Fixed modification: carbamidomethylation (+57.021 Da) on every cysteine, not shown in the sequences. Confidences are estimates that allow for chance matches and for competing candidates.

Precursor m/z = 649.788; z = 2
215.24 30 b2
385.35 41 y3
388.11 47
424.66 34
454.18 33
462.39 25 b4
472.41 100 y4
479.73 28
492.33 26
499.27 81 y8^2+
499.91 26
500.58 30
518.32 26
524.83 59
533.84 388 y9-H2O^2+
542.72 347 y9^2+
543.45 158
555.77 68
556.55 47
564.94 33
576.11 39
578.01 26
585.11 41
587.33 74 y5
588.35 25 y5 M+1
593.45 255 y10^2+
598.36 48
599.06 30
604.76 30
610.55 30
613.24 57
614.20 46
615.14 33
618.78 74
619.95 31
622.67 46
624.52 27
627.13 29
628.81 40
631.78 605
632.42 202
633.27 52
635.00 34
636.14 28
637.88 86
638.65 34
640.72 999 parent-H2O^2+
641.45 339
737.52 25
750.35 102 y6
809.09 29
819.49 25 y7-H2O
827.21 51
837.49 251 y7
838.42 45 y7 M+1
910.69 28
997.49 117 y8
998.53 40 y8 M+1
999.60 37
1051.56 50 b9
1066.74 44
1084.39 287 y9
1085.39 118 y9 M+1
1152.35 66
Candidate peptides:
1. LTSCSYDSHTK [0.99]
Modifications: only the fixed ones; Elemental formula: C53H83N15O21S; Intensity explained: 54%; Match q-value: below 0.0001; Stretches of unproven order: T10-K11

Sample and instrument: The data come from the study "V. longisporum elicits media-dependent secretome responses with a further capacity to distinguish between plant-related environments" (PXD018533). The sample is from Verticillium longisporum. The peptides result from digestion with trypsin. Tandem mass spectra were obtained on LTQ Orbitrap Velos by means of CID fragmentation. Expect fragment mass errors of up to 0.5 m/z.